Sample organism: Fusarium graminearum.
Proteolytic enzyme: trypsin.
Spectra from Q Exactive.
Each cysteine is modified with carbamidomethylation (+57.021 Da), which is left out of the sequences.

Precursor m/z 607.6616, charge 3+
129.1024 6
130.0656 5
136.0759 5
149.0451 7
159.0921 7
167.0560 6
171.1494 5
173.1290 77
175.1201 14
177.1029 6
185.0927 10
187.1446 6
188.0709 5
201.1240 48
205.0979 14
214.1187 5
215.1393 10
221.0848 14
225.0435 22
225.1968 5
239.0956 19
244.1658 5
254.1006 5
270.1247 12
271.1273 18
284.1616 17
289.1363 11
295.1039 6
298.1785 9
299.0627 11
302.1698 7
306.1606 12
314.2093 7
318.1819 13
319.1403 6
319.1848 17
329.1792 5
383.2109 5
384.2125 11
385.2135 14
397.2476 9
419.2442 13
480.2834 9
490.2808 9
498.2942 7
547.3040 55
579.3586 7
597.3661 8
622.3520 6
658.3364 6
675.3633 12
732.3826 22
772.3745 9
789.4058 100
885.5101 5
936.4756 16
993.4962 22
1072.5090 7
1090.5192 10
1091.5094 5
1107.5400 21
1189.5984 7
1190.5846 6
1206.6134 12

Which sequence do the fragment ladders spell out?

The 3+ precursor ion, m/z 607.6616, has neutral mass 1819.963 Da.

y ions, from the C-terminus, starting at water plus a proton (19.018):
y1 175.1201: +156.1023 = R
y2 306.1606: +131.0405 = M
y3 419.2442: +113.0836 = L/I
y4 490.2808: +71.0366 = A
y5 547.3040: +57.0232 = G
y6 675.3633: +128.0593 = Q
y7 732.3826: +57.0193 = G
y8 789.4058: +57.0232 = G
y9 936.4756: +147.0698 = F
y10 993.4962: +57.0206 = G
y11 1107.5400: +114.0438 = N
y12 1206.6134: +99.0734 = V
Interval from the last y ion to the full peptide (MH+): 614.36 = a stretch of undetermined residues

b ladder as read from the N-terminus, with a proton (1.007) as the base:
b2 201.1240: +200.1167 = possibly L/I + S, or T + V
b3 314.2093: +113.0853 = L/I
b? 885.5101: +571.3008 = a stretch of undetermined residues

b 314.2093 plus y 1206.6134 differs from the neutral mass plus two protons by 301.15 = a stretch of undetermined residues

From these steps alone: {200.1167}L{301.15}VNGFGGQGALMR. L stands for leucine or isoleucine, which have the same mass.

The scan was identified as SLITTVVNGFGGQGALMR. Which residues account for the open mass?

200.1167 Da is SL, whose residues add up to 200.116.
301.15 Da is TTV, whose residues add up to 301.164.
Peptide mass: 1819.961 Da (calculated).

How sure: secure
What each peak is: y1+ at 175.1201 | y2+ at 306.1606 | y3+ at 419.2442 | y4+ at 490.2808 | y5+ at 547.3040 | y6+ at 675.3633 | y7+ at 732.3826 | y8+ at 789.4058 | y9+ at 936.4756 | y10+ at 993.4962 | y11+ at 1107.5400 | y12+ at 1206.6134 | b2+ at 201.1240 | b3+ at 314.2093 | b9+ at 885.5101 | y2-NH3+ at 289.1363 | y6-NH3+ at 658.3364 | y8-NH3+ at 772.3745 | y11-NH3+ at 1090.5192 | b4-H2O+ at 397.2476 | b5-H2O+ at 498.2942 | b6-H2O+ at 597.3661 | a2+ at 173.1290 | int. GF-CO at 177.1029 | int. IT-CO at 187.1446 | int. GF at 205.0979 | int. VN at 214.1187 | int. IT at 215.1393 | int. TTV-H2O at 284.1616 | int. TTV at 302.1698 | int. NGF at 319.1403